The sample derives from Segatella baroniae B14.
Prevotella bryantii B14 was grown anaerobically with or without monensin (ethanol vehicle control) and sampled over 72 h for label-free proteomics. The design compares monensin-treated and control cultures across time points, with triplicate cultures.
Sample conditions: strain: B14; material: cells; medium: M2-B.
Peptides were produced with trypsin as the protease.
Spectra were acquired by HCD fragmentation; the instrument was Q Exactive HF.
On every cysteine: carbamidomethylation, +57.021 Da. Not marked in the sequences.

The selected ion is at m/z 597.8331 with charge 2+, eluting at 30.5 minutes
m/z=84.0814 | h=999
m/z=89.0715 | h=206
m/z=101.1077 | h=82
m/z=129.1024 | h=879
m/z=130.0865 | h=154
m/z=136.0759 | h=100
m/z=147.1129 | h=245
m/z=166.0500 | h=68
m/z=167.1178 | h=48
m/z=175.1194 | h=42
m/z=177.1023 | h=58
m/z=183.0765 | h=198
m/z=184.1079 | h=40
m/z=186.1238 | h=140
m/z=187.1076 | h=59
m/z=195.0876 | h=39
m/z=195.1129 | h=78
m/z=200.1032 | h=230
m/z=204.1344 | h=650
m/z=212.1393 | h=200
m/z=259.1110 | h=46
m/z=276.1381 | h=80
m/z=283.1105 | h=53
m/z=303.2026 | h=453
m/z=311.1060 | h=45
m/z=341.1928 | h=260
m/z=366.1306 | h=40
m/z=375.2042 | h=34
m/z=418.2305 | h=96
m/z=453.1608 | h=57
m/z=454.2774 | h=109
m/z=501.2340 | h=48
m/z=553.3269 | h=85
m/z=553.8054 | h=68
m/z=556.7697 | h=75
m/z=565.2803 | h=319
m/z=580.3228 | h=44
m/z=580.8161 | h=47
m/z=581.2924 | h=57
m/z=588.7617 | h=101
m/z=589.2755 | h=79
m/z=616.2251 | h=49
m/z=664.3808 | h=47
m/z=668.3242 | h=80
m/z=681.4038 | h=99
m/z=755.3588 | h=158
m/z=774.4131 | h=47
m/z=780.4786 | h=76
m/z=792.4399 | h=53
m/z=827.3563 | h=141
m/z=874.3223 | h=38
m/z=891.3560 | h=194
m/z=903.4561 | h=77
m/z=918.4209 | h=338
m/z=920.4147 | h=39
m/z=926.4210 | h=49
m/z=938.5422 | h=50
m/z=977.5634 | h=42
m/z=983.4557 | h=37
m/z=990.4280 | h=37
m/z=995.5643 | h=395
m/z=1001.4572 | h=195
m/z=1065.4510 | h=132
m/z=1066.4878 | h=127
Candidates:
1. AQGGTVQVIHGK 99%
Modified residues: none
Formula: C51H87N17O16
Error: -0.0 ppm
Intensity explained: 51%
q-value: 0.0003
Precursor neutral mass: 1193.652 Da
Residues whose order the peaks leave open: A1-Q2, G4-T5, Q7-V8
Labelled peaks: 84.0814: K-NH3 immonium; 129.1024: y1-H2O; 204.1344: y2; 995.5643: y10; 341.1928: y3; 147.1129: y1; 200.1032: b2; 183.0765: b2-NH3; 130.0865: y1-NH3; 186.1238: y2-H2O; 454.2774: y4; 681.4038: y6; 101.1077: K immonium; 780.4786: y7; 553.8054: y11-NH3^2; 187.1076: y2-NH3; 938.5422: y9; 664.3808: y6-NH3